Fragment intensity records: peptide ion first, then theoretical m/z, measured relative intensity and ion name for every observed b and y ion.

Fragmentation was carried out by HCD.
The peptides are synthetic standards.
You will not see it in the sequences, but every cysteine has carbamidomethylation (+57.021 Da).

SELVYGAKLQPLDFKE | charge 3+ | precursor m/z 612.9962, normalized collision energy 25
148.060	3	y1+
217.082	37	b2+
276.155	3	y2+
326.171	1	y5++
330.166	45	b3+
374.697	5	y6++
423.224	11	y3+
429.234	14	b4+
481.271	1	b9++
538.251	3	y4+
545.301	1	b10++
559.316	2	y9++
592.298	3	b5+
594.835	3	y10++
623.346	30	y11++
651.335	1	y5+
704.877	100	y12++
720.356	1	b7+
748.388	21	y6+
754.411	39	y13++
810.953	28	y14++
848.451	1	b8+
875.475	1	y15++
876.446	2	y7+
961.535	2	b9+
989.530	2	y8+
1089.594	2	b10+
1117.625	1	y9+
1245.684	1	y11+

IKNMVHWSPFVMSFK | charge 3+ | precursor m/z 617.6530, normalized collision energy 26
147.113	13	y1+
242.186	8	b2+
244.138	3	b4++
294.181	3	y2+
362.202	10	b6++
381.213	4	y3+
428.225	20	y7++
455.242	3	b7++
487.270	3	b4+
498.758	19	b8++
512.254	7	y4+
586.338	2	b5+
611.322	26	y5+
633.310	15	y10++
682.845	13	y11++
723.397	20	b6+
805.386	100	y13++
852.923	4	b14++
855.443	45	y7+
869.434	47	y14++
942.475	30	y8+
996.508	4	b8+
1128.555	16	y9+
1265.614	7	y10+

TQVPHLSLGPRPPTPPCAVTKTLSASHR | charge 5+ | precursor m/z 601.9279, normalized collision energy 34
175.119	58	y1+
200.109	6	y3++
230.114	100	b2+
279.143	5	y5++
282.150	8	b5++
312.178	7	y2+
329.182	25	b3+
382.208	5	b7++
386.209	6	y7++
396.228	5	b11+++
399.210	14	y3+
426.235	5	b4+
444.235	5	y12+++
450.257	12	y8++
470.247	17	y4+
476.586	8	y13+++
500.780	14	y9++
508.937	32	y14+++
550.315	11	y10++
557.279	51	y5+
585.833	24	y11++
607.321	5	y17+++
665.848	33	y12++
670.363	54	y6+
714.375	56	y13++
741.415	56	b14++
762.901	14	y14++
771.411	53	y7+
777.418	17	y22+++
815.113	8	y23+++
899.506	17	y8+
1000.553	18	y9+

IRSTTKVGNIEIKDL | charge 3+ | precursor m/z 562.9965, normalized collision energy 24
132.102	32	y1+
247.129	68	y2+
270.192	4	b2+
344.211	8	b6++
375.224	23	y3+
393.745	30	b7++
422.256	15	b8++
458.272	3	b4+
479.277	12	b9++
500.787	7	y9++
535.819	24	b10++
559.320	21	b5+
600.341	40	b11++
617.350	28	y5+
656.883	60	b12++
687.415	20	b6+
709.398	7	y13++
720.930	100	b13++
730.435	12	y6+
778.444	17	b14++
787.449	29	y14++
844.477	7	y7+
901.499	21	y8+
1000.567	4	y9+

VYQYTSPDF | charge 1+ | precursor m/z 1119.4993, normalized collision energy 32
263.139	33	b2+
281.113	12	y2+
378.166	100	y3+
391.198	97	b3+
465.198	38	y4+
554.261	9	b4+
655.309	5	b5+
742.341	4	b6+

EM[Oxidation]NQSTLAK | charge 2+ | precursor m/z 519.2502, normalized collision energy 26
147.113	100	y1+
218.150	60	y2+
277.085	14	b2+
331.234	18	y3+
381.211	7	y7++
432.282	31	y4+
454.729	16	y8++
647.372	25	y6+
761.415	81	y7+
891.388	12	b8+

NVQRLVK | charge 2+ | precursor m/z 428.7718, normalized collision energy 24
147.113	71	y1+
214.119	26	b2+
246.181	17	y2+
249.643	7	b4++
306.185	20	b5++
322.216	5	y5++
355.719	4	b6++
359.265	4	y3+
371.750	27	y6++
498.278	13	b4+
515.366	10	y4+
611.362	43	b5+
643.425	100	y5+
710.431	94	b6+
742.493	5	y6+

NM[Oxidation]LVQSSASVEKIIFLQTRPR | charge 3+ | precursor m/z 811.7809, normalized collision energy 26
175.119	5	y1+
262.086	42	b2+
375.170	32	b3+
459.269	2	y7++
474.238	17	b4+
602.297	3	b5+
793.972	3	y13++
829.491	7	y14++
873.007	19	y15++
888.982	3	b16++
916.523	49	y16++
980.552	100	y17++
1030.087	68	y18++
1086.629	58	y19++

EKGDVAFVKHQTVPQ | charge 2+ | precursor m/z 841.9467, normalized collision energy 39
147.076	37	y1+
244.129	100	y2+
258.145	3	b2+
315.166	3	b3+
343.198	1	y3+
430.193	5	b4+
529.262	2	b5+
572.304	1	y5+
600.299	1	b6+
709.363	1	y6+
747.367	3	b7+
837.458	1	y7+
846.436	3	b8+
974.531	1	b9+
1111.589	1	b10+
1439.764	1	b13+

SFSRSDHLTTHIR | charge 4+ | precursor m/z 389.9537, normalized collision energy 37
175.119	93	y1+
213.135	18	y3++
235.108	6	b2+
263.658	10	y4++
288.203	50	y2+
293.172	4	y7+++
314.182	4	y5++
409.183	6	b7++
425.262	41	y3+
441.569	4	y11+++
526.310	47	y4+
627.357	100	y5+
740.441	23	y6+
817.359	10	b7+

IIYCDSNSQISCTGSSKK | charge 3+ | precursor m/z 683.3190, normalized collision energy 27
147.113	4	y1+
227.175	22	b2+
484.247	3	y9++
506.293	4	y5+
607.341	3	y6+
692.330	8	y13++
749.844	10	y14++
767.372	4	y7+
829.859	30	y15++
854.404	17	y8+
911.391	100	y16++
967.488	5	y9+
967.933	12	y17++
1182.578	3	y11+